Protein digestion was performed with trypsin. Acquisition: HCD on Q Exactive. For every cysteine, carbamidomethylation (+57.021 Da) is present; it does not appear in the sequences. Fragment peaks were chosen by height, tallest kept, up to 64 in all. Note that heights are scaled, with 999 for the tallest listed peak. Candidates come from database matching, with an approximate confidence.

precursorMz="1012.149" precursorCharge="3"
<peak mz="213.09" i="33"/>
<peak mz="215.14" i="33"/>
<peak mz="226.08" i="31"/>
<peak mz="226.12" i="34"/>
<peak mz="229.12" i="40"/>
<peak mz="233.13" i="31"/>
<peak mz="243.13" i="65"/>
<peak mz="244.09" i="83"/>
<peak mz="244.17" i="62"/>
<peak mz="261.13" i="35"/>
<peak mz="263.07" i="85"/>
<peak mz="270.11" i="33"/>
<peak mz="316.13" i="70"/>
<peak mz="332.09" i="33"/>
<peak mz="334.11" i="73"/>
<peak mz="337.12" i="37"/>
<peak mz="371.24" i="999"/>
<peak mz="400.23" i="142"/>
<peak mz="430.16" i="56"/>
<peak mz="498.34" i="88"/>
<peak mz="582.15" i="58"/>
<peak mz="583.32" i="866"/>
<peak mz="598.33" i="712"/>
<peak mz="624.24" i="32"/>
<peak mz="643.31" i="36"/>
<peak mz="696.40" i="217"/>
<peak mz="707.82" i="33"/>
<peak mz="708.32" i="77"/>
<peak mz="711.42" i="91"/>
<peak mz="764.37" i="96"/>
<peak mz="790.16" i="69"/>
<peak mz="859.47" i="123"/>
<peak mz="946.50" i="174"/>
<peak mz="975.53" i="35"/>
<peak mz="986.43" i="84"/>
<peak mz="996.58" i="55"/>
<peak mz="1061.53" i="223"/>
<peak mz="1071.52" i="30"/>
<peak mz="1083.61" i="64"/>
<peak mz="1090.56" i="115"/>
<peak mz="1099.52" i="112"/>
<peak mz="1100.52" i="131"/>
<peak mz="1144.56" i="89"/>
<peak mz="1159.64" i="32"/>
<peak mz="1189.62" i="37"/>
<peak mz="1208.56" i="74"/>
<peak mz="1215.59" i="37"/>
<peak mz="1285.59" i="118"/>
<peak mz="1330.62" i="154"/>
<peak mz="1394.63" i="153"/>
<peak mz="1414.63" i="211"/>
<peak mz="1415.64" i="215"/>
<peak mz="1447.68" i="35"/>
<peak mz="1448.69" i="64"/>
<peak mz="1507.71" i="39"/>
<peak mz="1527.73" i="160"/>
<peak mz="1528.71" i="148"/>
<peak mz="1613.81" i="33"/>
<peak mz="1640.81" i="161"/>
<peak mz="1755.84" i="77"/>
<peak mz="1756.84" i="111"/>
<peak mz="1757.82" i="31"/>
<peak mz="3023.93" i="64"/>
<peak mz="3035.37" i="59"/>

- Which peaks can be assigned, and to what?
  [(371.24, "y3"), (583.32, "y5"), (1061.53, "y9"), (696.40, "y6"), (1415.64, "b11 iso1"), (1414.63, "b11"), (946.50, "y8"), (1640.81, "b13"), (1527.73, "b12"), (1330.62, "y12-CH4SO"), (1394.63, "y12"), (1100.52, "b9 iso1"), (859.47, "y7"), (1285.59, "b10"), (1099.52, "b9"), (1756.84, "b14 iso1"), (764.37, "b12 2+"), (1144.56, "y10-CH4SO"), (263.07, "int. M(+15.99)D"), (986.43, "b8"), (244.09, "int. EN"), (1755.84, "b14"), (1208.56, "y10"), (334.11, "int. DAM(+15.99)"), (316.13, "int. EW"), (243.13, "int. EL"), (430.16, "b4"), (229.12, "int. ID"), (1507.71, "y13"), (643.31, "b10 2+"), (707.82, "b11 2+"), (213.09, "int. PD"), (215.14, "int. EL-CO"), (226.08, "int. EN-H2O"), (1071.52, "a9")]

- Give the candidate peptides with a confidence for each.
  1) GENEWVDRIWELIDAM(+15.99)DSYIPDPVR 99%

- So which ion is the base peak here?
  Identity of m/z 371.24: y3 - the last 3 residues (PVR), charge 1+.

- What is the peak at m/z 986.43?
  m/z 986.43 is b8: the first 8 residues (GENEWVDR), charge 1+.

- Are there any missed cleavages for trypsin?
  1, namely after R8.